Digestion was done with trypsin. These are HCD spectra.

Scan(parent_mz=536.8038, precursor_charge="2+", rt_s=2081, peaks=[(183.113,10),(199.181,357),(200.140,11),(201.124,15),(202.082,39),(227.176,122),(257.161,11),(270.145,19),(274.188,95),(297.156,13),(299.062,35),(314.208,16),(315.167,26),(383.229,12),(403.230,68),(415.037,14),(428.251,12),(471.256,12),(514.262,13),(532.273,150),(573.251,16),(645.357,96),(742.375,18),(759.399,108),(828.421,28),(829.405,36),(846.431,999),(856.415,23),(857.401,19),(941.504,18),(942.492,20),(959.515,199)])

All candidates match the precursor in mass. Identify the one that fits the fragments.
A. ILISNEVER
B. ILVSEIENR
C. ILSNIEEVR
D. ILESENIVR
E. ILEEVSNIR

Best fit: C
Looking at matched b and y ions, we get 5 for A, 3 for B, 10 for C, 4 for D and 3 for E.

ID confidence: near certain
Interpreted peaks:
mz,ion
183.113,internal LS-H2O
199.181,a2
201.124,internal LS
202.082,internal SN
227.176,b2
257.161,y2-NH3
274.188,y2
297.156,internal LSN-H2O
314.208,b3
315.167,internal LSN
403.230,y3
428.251,b4
471.256,y8-H2O++
514.262,y4-H2O
532.273,y4
645.357,y5
742.375,y6-NH3
759.399,y6
828.421,y7-H2O
829.405,y7-NH3
846.431,y7
941.504,y8-H2O
942.492,y8-NH3
959.515,y8